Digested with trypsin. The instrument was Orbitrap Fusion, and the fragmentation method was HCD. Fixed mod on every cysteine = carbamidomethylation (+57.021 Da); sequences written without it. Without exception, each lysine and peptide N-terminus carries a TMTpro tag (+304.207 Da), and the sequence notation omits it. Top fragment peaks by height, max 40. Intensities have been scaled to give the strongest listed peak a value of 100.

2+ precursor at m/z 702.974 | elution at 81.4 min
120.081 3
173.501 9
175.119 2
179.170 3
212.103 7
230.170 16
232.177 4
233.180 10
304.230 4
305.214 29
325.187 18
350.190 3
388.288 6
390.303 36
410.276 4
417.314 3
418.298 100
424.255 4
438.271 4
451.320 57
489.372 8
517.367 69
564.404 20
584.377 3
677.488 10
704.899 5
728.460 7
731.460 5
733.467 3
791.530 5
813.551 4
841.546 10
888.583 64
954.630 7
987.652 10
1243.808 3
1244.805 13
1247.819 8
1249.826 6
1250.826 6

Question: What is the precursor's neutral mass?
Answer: Subtract 1.00728 from the m/z and multiply the result by 2: 1403.933 Da.

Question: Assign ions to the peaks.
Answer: 451.320 [y1], 564.404 [y2], 677.488 [y3], 791.530 [y4], 888.583 [y5], 987.652 [y6], 418.298 [b1], 517.367 [b2], 728.460 [b4], 841.546 [b5], 954.630 [b6], 390.303 [a1], 489.372 [a2], 813.551 [a5], 212.103 [int PN], 325.187 [int PNL], 424.255 [int VPNL], 438.271 [int PNLI], 305.214 [whole tag]

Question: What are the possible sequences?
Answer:
- IVPNLIK | 0.99

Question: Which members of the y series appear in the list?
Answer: y1, y2, y3, y4, y5 and y6.

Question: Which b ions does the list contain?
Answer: b1, b2, b4, b5 and b6.

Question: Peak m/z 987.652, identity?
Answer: At m/z 987.652 the ion is y6, which denotes the last 6 residues (VPNLIK), charge 1+.